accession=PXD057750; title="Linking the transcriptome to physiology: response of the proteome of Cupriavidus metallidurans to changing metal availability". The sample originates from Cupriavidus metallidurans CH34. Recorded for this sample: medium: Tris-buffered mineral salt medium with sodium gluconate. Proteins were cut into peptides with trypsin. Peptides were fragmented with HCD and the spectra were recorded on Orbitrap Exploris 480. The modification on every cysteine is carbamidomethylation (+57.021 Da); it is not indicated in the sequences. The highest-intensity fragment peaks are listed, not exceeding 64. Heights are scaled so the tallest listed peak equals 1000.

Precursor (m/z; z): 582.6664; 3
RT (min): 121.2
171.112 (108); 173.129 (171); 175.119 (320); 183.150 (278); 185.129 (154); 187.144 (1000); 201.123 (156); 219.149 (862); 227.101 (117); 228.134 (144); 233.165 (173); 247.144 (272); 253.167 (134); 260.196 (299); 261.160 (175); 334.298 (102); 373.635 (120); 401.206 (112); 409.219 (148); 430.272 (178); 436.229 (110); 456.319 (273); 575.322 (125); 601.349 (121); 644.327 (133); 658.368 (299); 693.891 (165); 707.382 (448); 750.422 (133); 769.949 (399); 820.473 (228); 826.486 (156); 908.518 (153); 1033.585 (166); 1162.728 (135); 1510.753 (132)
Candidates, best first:
1. VFLASEIN[Deamidated]KWTPVIK | moderate, 75%
2. none of these | very weak, 25%
Fragment ions:
171.112 (108) ?; 173.129 (171) ?; 175.119 (320) ?; 183.150 (278) ?; 185.129 (154) ?; 187.144 (1000) ?; 201.123 (156) ?; 219.149 (862) a2; 227.101 (117) ?; 228.134 (144) ?; 233.165 (173) ?; 247.144 (272) b2; 253.167 (134) ?; 260.196 (299) y2; 261.160 (175) ?; 334.298 (102) ?; 373.635 (120) ?; 401.206 (112) int LASE; 409.219 (148) ?; 430.272 (178) ?; 436.229 (110) ?; 456.319 (273) y4; 575.322 (125) ?; 601.349 (121) ?; 644.327 (133) ?; 658.368 (299) y11++; 693.891 (165) y12++; 707.382 (448) ?; 750.422 (133) y13++; 769.949 (399) ?; 820.473 (228) ?; 826.486 (156) ?; 908.518 (153) ?; 1033.585 (166) ?; 1162.728 (135) ?; 1510.753 (132) ?